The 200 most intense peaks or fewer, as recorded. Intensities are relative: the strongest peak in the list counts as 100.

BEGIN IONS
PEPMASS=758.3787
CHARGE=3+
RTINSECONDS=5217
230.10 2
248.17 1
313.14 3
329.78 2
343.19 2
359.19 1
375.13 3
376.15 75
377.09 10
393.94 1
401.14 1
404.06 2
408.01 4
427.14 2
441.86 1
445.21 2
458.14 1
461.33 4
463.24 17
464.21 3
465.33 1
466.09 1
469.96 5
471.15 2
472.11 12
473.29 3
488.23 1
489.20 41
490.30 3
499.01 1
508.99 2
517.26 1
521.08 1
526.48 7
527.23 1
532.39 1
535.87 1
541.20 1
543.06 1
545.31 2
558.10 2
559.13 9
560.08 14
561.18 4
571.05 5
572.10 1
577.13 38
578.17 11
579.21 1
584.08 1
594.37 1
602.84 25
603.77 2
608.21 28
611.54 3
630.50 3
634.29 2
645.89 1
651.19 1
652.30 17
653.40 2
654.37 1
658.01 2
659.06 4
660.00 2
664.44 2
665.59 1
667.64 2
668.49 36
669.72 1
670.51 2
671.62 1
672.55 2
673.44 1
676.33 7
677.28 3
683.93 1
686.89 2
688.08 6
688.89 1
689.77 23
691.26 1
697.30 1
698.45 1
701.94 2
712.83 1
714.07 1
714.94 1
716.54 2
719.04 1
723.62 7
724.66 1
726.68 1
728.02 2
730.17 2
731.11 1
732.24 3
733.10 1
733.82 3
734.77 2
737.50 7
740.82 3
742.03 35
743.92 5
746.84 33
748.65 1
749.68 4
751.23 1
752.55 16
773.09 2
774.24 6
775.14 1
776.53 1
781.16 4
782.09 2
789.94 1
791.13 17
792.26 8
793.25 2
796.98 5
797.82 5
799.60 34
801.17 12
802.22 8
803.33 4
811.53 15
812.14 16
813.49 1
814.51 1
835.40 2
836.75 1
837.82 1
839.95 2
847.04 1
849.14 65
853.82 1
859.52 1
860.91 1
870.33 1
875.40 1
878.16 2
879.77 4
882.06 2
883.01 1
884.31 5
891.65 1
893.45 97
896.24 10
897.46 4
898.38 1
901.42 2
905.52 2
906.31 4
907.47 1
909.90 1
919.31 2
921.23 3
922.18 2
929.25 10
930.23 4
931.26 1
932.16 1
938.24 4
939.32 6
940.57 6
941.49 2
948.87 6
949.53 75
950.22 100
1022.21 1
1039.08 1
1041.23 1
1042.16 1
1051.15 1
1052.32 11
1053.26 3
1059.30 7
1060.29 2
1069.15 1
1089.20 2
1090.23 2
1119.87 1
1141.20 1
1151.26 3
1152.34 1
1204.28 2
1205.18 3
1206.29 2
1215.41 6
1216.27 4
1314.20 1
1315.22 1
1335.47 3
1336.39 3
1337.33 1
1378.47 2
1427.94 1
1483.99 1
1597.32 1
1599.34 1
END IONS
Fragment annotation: 376.15 = y1; 463.24 = y2; 577.13 = y3; 676.33 = y4; 791.13 = y5; 938.24 = y6; 672.55 = y9^2+; 559.13 = b3; 688.08 = b4; 801.17 = b5; 929.25 = b6; 602.84 = b8^2+; 1335.47 = b9; 668.49 = b9^2+; 742.03 = b10^2+; 799.60 = b11^2+; 849.14 = b12^2+; 949.53 = b14^2+; 560.08 = y3-NH3; 774.24 = y5-NH3; 1052.32 = y7-NH3; 752.55 = precursor-H2O^3+; 377.09 = y1 isotope; 464.21 = y2 isotope; 561.18 = y3-NH3 isotope; 578.17 = y3 isotope; 677.28 = y4 isotope; 688.89 = b4 isotope; 775.14 = y5-NH3 isotope; 792.26 = y5 isotope; 802.22 = b5 isotope; 930.23 = b6 isotope; 1053.26 = y7-NH3 isotope; 1336.39 = b9 isotope
Peptide call: [TMT6plex]-DLTEIQC[Carbamidomethyl]DMFDVNSK[TMT6plex]
Certainty: secure
PTMs: a TMT 6/10/11-plex tag on the N-terminus, carbamidomethylation on C7 and a TMT 6/10/11-plex tag on K15 | Elemental formula: C91[13C]8H159N21[15N]2O33S2 | Precursor mass error: +0.9 ppm | Intensity explained: 45% | Source protein: Microtubule-actin cross-linking factor 1, isoforms 1/2/3/4 (Macf1, Q9QXZ0) | Protein positions: 4393-4407 | Neutral mass: 2272.114 Da

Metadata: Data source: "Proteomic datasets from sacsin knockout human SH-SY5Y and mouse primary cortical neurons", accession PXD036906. Sample: Mus musculus. Digestion: trypsin. Ions fragmented via CID. Low-resolution MS/MS; allow 0.5 m/z on fragment masses.